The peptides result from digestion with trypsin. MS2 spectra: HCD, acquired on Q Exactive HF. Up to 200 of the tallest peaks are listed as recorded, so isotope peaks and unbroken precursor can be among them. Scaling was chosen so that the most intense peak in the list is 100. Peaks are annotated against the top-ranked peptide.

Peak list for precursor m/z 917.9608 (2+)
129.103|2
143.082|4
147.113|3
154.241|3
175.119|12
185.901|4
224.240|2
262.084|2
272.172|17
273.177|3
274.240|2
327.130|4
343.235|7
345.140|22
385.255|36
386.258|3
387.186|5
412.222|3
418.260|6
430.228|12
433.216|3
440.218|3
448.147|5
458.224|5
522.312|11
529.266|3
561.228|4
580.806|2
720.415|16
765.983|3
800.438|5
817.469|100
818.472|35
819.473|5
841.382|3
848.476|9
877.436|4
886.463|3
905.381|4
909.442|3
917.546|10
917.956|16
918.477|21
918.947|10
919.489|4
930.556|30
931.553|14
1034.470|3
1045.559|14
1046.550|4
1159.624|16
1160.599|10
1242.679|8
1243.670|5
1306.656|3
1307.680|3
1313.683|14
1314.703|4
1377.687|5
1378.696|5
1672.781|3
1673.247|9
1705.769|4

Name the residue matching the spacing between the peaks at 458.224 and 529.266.
The gap equals 71.042 and corresponds to alanine (A), which has a residue mass of 71.037.

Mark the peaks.
143.082 -> b2; 175.119 -> y1; 262.084 -> int. M[Oxidation]N; 327.130 -> b4-H2O; 345.140 -> b4; 385.255 -> y3; 386.258 -> y3 13C; 387.186 -> int. ASDI; 430.228 -> a5; 433.216 -> int. PPTH; 440.218 -> b5-H2O; 448.147 -> int. AM[Oxidation]ND; 458.224 -> b5; 522.312 -> y4; 529.266 -> b6; 720.415 -> y6; 800.438 -> y7-NH3; 817.469 -> y7; 818.472 -> y7 13C; 819.473 -> y7 13C2; 909.442 -> prec-NH3^2+; 917.956 -> prec^2+; 930.556 -> y8; 931.553 -> y8 13C; 1159.624 -> y10; 1306.656 -> y11; 1377.687 -> y12; 1378.696 -> y12 13C

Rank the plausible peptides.
AASDIAM[Oxidation]NDLPPTHPIR
Estimated confidence: firm, 99%

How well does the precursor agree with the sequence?
theoretical_mz=917.9594; error=+1.5 ppm.